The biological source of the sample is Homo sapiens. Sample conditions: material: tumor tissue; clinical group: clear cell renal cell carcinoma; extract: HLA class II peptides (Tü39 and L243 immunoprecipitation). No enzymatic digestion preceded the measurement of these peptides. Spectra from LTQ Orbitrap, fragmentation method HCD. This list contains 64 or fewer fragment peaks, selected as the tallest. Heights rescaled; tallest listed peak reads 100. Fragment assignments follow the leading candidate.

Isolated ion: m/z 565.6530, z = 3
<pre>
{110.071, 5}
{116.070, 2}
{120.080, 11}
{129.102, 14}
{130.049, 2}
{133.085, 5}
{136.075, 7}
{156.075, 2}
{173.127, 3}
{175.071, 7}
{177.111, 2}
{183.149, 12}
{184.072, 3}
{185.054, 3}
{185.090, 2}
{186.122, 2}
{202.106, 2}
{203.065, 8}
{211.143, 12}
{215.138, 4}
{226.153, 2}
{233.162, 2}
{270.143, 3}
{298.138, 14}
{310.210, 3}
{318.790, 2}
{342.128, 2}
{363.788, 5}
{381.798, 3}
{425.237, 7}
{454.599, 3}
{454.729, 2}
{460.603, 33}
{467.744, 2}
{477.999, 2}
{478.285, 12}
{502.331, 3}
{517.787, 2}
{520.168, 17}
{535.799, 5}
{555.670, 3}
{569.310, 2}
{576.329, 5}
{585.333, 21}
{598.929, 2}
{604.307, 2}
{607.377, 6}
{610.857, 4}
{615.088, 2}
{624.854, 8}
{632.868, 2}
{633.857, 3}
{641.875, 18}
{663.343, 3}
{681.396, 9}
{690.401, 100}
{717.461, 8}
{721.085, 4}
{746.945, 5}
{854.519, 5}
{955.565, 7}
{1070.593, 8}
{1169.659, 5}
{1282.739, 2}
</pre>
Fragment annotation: immonium H (110.071); a2 (175.071); int. LP-CO (183.149); b2-H2O (185.054); b2 (203.065); int. LP (211.143); int. TL (215.138); b3-H2O (298.138); int. PLV (310.210); int. PLVD (425.237); y12^3 (460.603); y8^2 (478.285); y4 (502.331); y9^2 (535.799); y10-H2O^2 (576.329); y10^2 (585.333); y11-H2O^2 (632.868); y11^2 (641.875); int. PLVDTH (663.343); y12-H2O^2 (681.396); y12^2 (690.401); y6 (717.461); y13^2 (746.945); y7 (854.519); y8 (955.565); y9 (1070.593); y10 (1169.659); y11 (1282.739)
Candidates, best first:
1. DSLPLVDTHSKRTLL: confident
Modifications: none
Monoisotopic mass: 1693.9363 Da
Matched intensity: 70%
Backbone bonds with an ion: 9 of 14
Measured neutral mass: 1693.937 Da